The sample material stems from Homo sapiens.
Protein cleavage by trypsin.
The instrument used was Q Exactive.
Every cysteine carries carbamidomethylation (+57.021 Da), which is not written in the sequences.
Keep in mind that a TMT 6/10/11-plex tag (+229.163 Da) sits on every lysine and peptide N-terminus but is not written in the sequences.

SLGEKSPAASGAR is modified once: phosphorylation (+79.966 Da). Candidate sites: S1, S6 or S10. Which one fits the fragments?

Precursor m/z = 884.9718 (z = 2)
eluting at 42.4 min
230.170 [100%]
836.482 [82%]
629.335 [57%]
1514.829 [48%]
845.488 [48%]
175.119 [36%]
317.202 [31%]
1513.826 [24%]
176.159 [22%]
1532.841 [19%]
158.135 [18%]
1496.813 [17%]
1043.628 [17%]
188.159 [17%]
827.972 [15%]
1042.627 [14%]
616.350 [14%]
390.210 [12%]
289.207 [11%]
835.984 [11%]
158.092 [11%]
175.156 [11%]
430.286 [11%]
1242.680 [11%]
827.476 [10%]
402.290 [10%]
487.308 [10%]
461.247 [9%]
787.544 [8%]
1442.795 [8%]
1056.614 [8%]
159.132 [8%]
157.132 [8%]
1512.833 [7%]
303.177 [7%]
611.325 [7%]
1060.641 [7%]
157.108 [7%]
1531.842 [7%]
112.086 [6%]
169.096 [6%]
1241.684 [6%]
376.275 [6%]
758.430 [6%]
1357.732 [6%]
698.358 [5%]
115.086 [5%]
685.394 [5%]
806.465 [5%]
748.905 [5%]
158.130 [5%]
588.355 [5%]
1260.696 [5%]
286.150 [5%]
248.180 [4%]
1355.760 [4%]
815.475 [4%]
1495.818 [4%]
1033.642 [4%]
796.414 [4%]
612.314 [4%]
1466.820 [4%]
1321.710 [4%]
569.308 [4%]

Checked against y4 at 390.210, y5 at 461.247 and y7 at 629.335: S6 fits, no fit for S10. Localization to S6 is in line with b1 at 317.202, b2 at 430.286 and b4 at 616.350; localization to S1 is not. The residue carrying it is S6: SLGEKS[Phospho]PAASGAR.

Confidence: firm
Annotated peaks:
  112.09 imm. R-NH3
  157.11 y1-H2O
  158.09 y1-NH3
  175.12 y1
  230.17 intact tag
  286.15 y3-NH3
  289.21 a1
  303.18 y3
  317.20 b1
  390.21 y4
  402.29 a2
  430.29 b2
  461.25 y5
  487.31 b3
  588.36 a4
  611.33 y7-H2O
  612.31 y7-NH3
  616.35 b4
  629.34 y7
  698.36 y8-H3PO4
  835.98 parent-H3PO4^2
  1042.63 b6-H3PO4
  1043.63 b6-H3PO4 13C
  1241.68 y11-H3PO4